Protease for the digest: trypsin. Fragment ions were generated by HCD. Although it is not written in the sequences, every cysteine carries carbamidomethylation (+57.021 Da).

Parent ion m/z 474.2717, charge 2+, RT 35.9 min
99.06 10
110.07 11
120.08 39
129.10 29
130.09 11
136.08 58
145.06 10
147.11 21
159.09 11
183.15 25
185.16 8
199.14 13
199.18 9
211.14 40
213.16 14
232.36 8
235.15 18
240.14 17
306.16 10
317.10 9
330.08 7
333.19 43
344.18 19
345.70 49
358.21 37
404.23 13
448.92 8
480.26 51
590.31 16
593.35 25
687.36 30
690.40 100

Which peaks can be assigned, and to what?
690.40: y(5), 480.26: y(3), 345.70: y(5)++, 333.19: y(2), 211.14: int IP, 120.08: imm. F, 358.21: int PLF, 129.10: y(1)-H2O, 593.35: y(4), 183.15: int IP-CO, 147.11: y(1), 240.14: b(3)-H2O, 130.09: y(1)-NH3, 159.09: imm. W, 145.06: b(2)

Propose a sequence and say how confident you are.
GSIPLFWK - confident, 99%

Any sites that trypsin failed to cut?
None.

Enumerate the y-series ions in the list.
y1, y2, y3, y4 and y5.

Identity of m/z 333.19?
m/z 333.19 is labelled y(2), which refers to the last 2 residues (WK), charge 1+.